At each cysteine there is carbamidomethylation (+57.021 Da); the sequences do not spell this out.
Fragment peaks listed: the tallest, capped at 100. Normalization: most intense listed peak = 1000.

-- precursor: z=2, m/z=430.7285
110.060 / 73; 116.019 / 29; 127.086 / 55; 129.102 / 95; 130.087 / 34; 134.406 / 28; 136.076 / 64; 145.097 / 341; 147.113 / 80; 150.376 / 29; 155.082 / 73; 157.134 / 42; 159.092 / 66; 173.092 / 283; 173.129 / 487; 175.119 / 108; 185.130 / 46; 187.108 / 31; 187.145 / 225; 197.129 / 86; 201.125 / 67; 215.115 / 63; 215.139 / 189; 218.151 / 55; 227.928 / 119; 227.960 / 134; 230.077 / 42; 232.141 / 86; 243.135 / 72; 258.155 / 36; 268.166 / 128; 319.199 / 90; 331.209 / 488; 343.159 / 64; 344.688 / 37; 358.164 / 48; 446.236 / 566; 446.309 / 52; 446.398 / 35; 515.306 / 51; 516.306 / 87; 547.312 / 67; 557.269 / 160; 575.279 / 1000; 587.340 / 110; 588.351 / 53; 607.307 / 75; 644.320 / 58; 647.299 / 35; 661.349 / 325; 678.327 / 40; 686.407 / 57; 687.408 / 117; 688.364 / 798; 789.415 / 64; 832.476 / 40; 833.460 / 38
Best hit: ATLEDVGR (confidence 99%)
Mods: none
Molecular formula: C35H61N11O14
Peak identities:
145.097  a(2)
155.082  b(2)-H2O
173.092  b(2)
175.119  y(1)
187.145  int(TL-CO)
197.129  int(TL-H2O)
215.115  y(2)-NH3
215.139  int(TL)
232.141  y(2)
243.135  int(LE)
268.166  b(3)-H2O
331.209  y(3)
344.688  y(6)^2
358.164  int(LED)
446.236  y(4)
557.269  y(5)-H2O
575.279  y(5)
688.364  y(6)
789.415  y(7)

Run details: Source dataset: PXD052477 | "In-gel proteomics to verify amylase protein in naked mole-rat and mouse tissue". The study covers Mus musculus and Heterocephalus glaber. Experimental condition: extract: in-gel tryptic digest. Digest: trypsin. The instrument was Orbitrap Exploris 480, and the fragmentation method was HCD.